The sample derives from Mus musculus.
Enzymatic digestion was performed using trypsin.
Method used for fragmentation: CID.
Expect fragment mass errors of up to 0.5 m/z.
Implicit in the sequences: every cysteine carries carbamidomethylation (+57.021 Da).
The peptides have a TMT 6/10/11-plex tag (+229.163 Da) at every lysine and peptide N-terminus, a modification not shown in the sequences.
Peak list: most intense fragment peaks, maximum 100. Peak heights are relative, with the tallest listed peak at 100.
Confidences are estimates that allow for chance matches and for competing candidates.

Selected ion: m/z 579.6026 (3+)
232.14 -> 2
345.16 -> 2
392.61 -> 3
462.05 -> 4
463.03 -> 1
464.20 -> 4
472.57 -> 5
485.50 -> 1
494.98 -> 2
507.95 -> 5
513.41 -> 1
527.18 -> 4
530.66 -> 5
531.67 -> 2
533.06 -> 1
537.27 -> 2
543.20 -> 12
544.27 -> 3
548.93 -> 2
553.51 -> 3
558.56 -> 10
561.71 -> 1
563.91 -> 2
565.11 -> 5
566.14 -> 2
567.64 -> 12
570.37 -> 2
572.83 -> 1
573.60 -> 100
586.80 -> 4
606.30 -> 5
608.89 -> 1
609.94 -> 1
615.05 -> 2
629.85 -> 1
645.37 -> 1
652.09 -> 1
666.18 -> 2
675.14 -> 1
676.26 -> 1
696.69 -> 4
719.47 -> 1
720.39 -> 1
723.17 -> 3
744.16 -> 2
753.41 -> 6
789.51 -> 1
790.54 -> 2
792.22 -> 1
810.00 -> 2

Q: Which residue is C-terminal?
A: Arginine, symbol R.

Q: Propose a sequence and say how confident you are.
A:
#1 YVCDCSGTGYLGR - 0.99

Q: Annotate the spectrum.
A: 573.60 [prec-H2O+++], 543.20 [y10++], 753.41 [b11++], 565.11 [y5], 606.30 [b9-H2O++], 527.18 [b7-H2O++], 696.69 [b10++], 586.80 [b8++], 723.17 [y7], 232.14 [y2], 566.14 [y5 13C]

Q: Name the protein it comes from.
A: Neurexin-1 (Nrxn1, Q9CS84), residues 705 to 717.

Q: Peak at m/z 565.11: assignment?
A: m/z 565.11 is identified as y5, representing the last 5 residues (GYLGR), charge 1+.

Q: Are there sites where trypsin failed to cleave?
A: Zero.

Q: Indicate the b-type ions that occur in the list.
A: b8, b10 and b11.